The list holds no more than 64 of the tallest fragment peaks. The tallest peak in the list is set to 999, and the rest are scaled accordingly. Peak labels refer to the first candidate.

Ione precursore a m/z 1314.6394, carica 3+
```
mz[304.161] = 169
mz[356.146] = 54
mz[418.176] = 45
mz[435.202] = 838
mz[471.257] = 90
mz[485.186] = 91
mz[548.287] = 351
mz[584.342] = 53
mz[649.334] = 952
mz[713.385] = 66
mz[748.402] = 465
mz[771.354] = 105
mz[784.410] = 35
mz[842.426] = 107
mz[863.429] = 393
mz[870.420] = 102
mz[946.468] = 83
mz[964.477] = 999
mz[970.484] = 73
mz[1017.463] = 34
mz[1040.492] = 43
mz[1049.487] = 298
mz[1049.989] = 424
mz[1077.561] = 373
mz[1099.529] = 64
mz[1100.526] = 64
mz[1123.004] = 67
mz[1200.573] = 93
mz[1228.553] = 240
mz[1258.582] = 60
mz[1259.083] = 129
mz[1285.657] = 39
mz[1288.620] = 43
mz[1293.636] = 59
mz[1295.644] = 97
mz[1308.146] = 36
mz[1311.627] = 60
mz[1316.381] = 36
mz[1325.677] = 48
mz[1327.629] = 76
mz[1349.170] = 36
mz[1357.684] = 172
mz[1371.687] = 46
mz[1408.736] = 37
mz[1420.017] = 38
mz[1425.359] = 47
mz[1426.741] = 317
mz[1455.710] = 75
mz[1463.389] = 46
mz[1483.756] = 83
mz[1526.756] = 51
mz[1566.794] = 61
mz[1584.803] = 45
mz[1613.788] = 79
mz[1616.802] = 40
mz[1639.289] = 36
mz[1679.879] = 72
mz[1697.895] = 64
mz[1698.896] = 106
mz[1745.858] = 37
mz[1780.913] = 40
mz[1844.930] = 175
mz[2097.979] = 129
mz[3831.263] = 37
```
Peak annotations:
304.161,y2
356.146,int. PEE
418.176,y3-NH3
435.202,y3
471.257,b4
485.186,int. PEEE
548.287,y4
584.342,b5
649.334,y5
713.385,b6
748.402,y6
842.426,b7
863.429,y7
946.468,y8-H2O
964.477,y8
970.484,b8
1049.487,y18++
1049.989,y18++ isotope
1077.561,y9
1099.529,b9
1100.526,b9 isotope
1123.004,y19++
1200.573,b10
1228.553,y10
1258.582,y22++
1259.083,y22++ isotope
1295.644,b11-H2O
1308.146,b23++
1327.629,y11
1349.170,b24-NH3++
1357.684,b24++
1408.736,b12-H2O
1426.741,b12
1455.710,y12
1483.756,b13
1526.756,y13
1566.794,b14-H2O
1584.803,b14
1613.788,y14
1679.879,b15-H2O
1697.895,b15
1698.896,b15 isotope
1844.930,b16
2097.979,y18
Proposed peptide: LKNDIEEQETLLGTIM[Oxidation]PEEESAKVC[Trioxidation]LTDVTIMER
Probability correct: 90%
Next best: n/a
PTMs: oxidation on M16 and trioxidation on C25 | Calculated mass: 3940.8843 Da | Intensity explained: 90% | From protein: DNA repair protein RAD50 (RAD50, Q92878) | Species: Homo sapiens | Measured neutral mass: 3940.896 Da | Residues the ladder does not order: L1-D4, P17-E20, E33-R34

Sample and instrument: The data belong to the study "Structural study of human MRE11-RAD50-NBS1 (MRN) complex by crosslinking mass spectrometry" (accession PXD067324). Material from Homo sapiens was analysed. Digestion: trypsin. MS instrument: Orbitrap Exploris 480. The peak lists were processed by MaxQuant, which moves fragments of known charge to their 1+ m/z.